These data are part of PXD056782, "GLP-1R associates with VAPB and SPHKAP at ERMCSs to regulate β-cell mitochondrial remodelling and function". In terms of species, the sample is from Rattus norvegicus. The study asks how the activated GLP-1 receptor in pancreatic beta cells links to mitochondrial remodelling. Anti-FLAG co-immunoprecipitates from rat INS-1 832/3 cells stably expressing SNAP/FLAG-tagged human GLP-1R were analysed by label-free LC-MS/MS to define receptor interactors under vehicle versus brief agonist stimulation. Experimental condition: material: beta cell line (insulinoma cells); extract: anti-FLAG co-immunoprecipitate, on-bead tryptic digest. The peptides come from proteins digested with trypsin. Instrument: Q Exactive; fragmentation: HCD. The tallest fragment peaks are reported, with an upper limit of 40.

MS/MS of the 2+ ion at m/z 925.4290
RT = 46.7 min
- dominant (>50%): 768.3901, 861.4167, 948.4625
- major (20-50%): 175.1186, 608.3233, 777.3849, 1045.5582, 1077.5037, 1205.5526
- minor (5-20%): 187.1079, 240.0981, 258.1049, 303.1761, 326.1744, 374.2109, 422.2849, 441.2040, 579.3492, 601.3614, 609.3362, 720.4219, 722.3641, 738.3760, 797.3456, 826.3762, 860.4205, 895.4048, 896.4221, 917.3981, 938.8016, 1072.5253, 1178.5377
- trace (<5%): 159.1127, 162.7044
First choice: SVASGGWQEPENPHAQR
Match confidence: very high, 99%
Competing matches: n/a
Modified residues: none
Formula: C78H116N26O27
Calculated monoisotopic mass: 1848.8503 Da
Precursor error: -3.7 ppm
Explained intensity: 36%
Backbone bonds with an ion: 9 of 16
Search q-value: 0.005
Protein match: Dynactin subunit 4 (Dctn4, Q9QUR2)
Location: 127-143
Precursor neutral mass: 1848.843 Da
Ion assignments: a2 159.1127; y1 175.1186; b2 187.1079; y2 303.1761; y3 374.2109; b6-H2O 441.2040; y5 608.3233; y6 722.3641; y8 948.4625; y9 1077.5037; y10 1205.5526